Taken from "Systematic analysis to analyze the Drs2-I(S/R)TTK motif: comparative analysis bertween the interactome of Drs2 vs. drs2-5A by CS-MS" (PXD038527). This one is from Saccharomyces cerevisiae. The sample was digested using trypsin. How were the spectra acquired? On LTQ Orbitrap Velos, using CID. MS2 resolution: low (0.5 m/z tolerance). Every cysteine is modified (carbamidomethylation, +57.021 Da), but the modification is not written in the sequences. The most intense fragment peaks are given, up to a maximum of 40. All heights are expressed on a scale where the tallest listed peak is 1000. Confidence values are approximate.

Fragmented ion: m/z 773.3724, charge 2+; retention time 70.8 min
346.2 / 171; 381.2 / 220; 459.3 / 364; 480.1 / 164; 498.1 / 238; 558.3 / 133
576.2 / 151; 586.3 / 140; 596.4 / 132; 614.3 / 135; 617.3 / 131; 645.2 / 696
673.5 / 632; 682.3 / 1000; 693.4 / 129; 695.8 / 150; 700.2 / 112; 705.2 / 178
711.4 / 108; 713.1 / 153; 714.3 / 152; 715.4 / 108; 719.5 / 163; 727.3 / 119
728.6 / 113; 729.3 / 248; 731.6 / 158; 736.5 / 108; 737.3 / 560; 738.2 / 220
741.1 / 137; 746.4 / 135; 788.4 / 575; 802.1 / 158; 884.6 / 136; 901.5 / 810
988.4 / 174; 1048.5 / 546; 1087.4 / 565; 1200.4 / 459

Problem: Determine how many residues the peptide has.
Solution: It contains 14 residues.

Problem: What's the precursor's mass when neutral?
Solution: Using (m/z − 1.00728) × 2, the mass is 1544.730 Da.

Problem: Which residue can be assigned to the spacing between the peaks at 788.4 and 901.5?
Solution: Difference 113.1, in line with leucine or isoleucine (L/I) (residue mass 113.1).

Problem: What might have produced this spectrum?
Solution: (pyro)-QAPSMFLDDVLNGR - 0.99

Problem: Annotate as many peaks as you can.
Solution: 346.2 y3 | 459.3 y4 | 480.1 b5-18 | 498.1 b5 | 558.3 y5 | 617.3 a6 | 645.2 b6 | 673.5 y6 or y12-18^2+ | 682.3 y12^2+ | 788.4 y7 | 901.5 y8 | 988.4 b9 | 1048.5 y9 | 1087.4 b10

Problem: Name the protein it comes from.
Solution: Vacuolar membrane protein YNL058C (YNL058C, P53947), residues 300 to 313.

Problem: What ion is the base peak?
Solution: What appears at m/z 682.3 is y12^2+, namely the last 12 residues (PSMFLDDVLNGR), charge 2+.